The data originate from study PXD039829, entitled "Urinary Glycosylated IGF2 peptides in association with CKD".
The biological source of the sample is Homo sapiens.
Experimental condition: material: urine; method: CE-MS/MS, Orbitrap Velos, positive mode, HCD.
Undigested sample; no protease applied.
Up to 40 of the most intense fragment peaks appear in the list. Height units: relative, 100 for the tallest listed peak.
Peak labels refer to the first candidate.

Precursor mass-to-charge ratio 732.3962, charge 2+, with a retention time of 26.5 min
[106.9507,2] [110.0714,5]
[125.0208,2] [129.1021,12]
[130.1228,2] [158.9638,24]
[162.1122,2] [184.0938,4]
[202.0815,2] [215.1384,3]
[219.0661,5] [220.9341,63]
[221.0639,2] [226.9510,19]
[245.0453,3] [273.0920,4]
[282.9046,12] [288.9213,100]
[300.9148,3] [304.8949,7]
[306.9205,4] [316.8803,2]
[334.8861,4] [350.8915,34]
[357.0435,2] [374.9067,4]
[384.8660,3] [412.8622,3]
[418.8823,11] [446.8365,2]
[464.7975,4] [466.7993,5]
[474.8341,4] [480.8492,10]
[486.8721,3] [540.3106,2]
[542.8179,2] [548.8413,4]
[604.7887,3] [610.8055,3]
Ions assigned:
540.3106,b9-H2O++
215.1384,a2
Sequences that fit:
1) LEKDLRDKVNSF (confidence 60%)
Measured neutral mass: 1462.778 Da